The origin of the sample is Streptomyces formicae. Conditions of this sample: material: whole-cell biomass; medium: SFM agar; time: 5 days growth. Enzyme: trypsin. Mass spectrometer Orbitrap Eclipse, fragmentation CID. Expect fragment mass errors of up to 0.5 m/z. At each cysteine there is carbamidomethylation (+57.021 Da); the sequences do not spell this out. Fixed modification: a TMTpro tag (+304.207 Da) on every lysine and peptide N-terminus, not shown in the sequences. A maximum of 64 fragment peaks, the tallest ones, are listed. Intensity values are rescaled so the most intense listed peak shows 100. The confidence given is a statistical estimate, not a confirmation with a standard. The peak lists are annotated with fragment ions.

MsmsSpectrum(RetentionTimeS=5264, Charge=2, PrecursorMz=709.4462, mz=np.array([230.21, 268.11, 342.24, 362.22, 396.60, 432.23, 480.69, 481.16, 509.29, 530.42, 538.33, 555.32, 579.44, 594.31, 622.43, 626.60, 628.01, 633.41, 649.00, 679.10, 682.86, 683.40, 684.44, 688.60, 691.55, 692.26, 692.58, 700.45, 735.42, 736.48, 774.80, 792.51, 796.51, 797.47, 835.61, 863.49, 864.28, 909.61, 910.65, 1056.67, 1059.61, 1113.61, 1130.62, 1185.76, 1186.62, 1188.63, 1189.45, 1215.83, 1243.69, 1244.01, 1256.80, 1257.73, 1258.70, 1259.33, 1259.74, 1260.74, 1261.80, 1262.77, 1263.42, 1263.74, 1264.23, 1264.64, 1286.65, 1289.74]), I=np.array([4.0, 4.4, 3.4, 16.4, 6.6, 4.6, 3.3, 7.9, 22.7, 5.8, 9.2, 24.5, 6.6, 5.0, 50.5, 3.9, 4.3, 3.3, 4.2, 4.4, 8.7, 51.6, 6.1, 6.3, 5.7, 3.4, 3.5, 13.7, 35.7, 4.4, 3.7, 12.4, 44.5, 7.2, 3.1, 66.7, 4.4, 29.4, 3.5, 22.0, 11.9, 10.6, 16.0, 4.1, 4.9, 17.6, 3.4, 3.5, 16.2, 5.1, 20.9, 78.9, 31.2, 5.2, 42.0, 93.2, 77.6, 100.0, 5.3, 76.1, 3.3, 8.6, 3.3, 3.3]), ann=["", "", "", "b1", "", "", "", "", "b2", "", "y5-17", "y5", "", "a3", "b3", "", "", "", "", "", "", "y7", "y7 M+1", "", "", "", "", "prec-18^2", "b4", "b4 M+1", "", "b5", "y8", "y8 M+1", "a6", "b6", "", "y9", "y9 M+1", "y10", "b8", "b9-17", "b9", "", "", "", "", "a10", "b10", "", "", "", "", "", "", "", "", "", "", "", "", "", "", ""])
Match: GFILGAPVALR
Assignment confidence: 99%
Chemical formula: C61[13C]7H113N15[15N]2O15
Matched intensity: 42%
Cleavages seen: 9 of 10
From protein: Adenine phosphoribosyltransferase (apt, A0A291Q492)